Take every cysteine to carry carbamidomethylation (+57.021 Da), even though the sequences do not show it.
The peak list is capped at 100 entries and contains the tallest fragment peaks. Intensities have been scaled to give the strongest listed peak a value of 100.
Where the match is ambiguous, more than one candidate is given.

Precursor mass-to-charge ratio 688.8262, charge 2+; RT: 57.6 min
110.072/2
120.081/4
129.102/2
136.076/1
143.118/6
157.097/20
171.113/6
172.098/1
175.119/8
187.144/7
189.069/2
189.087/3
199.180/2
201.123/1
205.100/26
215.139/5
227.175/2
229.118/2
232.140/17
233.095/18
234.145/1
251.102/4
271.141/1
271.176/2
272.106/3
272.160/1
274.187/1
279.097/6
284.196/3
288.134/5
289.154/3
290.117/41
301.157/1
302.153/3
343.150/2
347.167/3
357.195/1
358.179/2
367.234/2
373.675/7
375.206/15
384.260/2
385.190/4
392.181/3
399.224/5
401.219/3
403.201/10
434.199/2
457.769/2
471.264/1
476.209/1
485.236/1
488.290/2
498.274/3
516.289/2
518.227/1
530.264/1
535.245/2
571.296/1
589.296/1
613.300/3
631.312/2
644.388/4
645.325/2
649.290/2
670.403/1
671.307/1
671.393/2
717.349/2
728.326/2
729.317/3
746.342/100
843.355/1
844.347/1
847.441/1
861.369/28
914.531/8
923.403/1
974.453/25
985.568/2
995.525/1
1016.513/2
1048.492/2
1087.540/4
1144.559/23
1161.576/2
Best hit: TMGLLDPNTSDGR (prob. 0.99)
Chemical formula: C55H93N17O22S | Theoretical neutral mass: 1375.6402 Da | Precursor mass error: -1.7 ppm | Share of listed intensity explained: 76% | Bonds covered: 11 of 12 | Observed mass: 1375.638 Da
Fragment ions: y1 +R 175.119; y2 +G 232.140; y3 +D 347.167; y4 +S 434.199; y5 +T 535.245; y6 +N 649.290; y7 +P 746.342; y7 2+ 373.675; y8 +D 861.369; y9 +L 974.453; y10 +L 1087.540; y11 +G 1144.559; b2 +TM 233.095; b3 +G 290.117; b4 +L 403.201; b5 +L 516.289; b6 +D 631.312; y7-H2O 728.326; y7-NH3 729.317; y8-H2O 843.355; y8-NH3 844.347; b3-H2O 272.106; b4-H2O 385.190; b5-H2O 498.274; b6-H2O 613.300; a2 205.100; a4 375.206; a5 488.290; int GL-CO 143.118; int GL 171.113; int MG 189.069; int TS 189.087; int LL-CO 199.180; int LD-CO 201.123; int LL 227.175; int LD 229.118; int GLL 284.196; int MGL 302.153; int GLLD 399.224

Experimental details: The biological material was derived from Phaffia rhodozyma. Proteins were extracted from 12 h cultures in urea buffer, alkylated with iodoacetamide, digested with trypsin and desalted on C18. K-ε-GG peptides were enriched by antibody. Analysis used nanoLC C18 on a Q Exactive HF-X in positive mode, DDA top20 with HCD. Experimental condition: strain: CBS 6938; genotype: wild type; material: cells; time: 12 h culture; extract: K-ε-GG ubiquitin remnant peptide enrichment. Protease for the digest: trypsin. Spectra from Q Exactive HF-X, fragmentation method HCD.